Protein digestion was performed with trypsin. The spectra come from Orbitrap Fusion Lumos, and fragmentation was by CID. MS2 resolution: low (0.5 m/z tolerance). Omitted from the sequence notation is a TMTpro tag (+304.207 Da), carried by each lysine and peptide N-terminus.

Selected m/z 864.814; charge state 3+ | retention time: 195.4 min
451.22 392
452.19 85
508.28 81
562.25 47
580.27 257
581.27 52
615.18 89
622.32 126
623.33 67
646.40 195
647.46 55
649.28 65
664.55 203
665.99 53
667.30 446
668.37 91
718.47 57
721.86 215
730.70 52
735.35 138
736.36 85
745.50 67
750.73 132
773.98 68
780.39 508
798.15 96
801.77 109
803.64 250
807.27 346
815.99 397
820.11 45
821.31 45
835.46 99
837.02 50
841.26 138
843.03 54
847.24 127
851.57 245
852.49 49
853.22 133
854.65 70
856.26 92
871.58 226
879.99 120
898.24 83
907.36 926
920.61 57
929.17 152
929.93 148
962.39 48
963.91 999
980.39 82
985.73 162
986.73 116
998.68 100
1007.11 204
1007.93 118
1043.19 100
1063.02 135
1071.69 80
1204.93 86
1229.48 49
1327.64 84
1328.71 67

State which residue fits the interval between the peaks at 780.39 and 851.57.
The gap amounts to 71.18; the matching residue is alanine (A) at residue mass 71.04.

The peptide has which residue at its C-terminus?
K, that is, lysine.

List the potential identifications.
VELPLEDQVGDLEALSEK, probability 0.99

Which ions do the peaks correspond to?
[(451.22, "y1+"), (580.27, "y2+"), (667.30, "y3+"), (780.39, "y4+"), (851.57, "y5+"), (980.39, "y6+"), (646.40, "b3+"), (1327.64, "b9+"), (664.55, "b9++"), (807.27, "b12++"), (871.58, "b13++"), (907.36, "b14++"), (963.91, "b15++"), (1007.11, "b16++"), (1071.69, "b17++"), (562.25, "y2-H2O+"), (649.28, "y3-H2O+"), (962.39, "y6-H2O+"), (452.19, "y1+ M+1"), (581.27, "y2+ M+1"), (647.46, "b3+ M+1"), (668.37, "y3+ M+1"), (852.49, "y5+ M+1"), (1328.71, "b9+ M+1")]

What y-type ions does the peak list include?
y1, y2, y3, y4, y5 and y6.

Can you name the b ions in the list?
b3, b9, b12, b13, b14, b15, b16 and b17.

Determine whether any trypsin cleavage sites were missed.
It has none.